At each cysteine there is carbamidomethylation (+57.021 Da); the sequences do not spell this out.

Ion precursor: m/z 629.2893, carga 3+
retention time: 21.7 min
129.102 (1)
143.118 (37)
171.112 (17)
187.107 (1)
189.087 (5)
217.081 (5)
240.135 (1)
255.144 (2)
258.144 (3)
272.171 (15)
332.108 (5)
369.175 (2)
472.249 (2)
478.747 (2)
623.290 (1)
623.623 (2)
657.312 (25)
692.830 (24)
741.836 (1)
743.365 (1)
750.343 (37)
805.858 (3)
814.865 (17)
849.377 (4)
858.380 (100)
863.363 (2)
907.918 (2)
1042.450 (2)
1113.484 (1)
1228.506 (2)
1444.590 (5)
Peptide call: AVSEDAGGNEGRAAEAEPR 0.99
Modifications: none; Calculated mass: 1884.8562 Da; Mass error: -5.4 ppm; Stretches of unproven order: G7-E10, G11-R12, A13-E15, A16-E17, P18-R19
Marked peaks: 272.171 -> y2; 472.249 -> y4; 743.365 -> y7; 478.747 -> y9(2+); 657.312 -> y13(2+); 692.830 -> y14(2+); 750.343 -> y15(2+); 814.865 -> y16(2+); 858.380 -> y17(2+); 907.918 -> y18(2+); 171.112 -> b2; 258.144 -> b3; 255.144 -> y2-17; 741.836 -> y15-17(2+); 805.858 -> y16-18(2+); 849.377 -> y17-18(2+); 240.135 -> b3-18; 369.175 -> b4-18; 143.118 -> a2; 623.290 -> precursor-18(3+); 187.107 -> internal VS; 189.087 -> internal SE-28; 217.081 -> internal SE; 332.108 -> internal SED; 623.623 -> precursor-18(3+)+i

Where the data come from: Sample from Homo sapiens. Fragmentation used: HCD.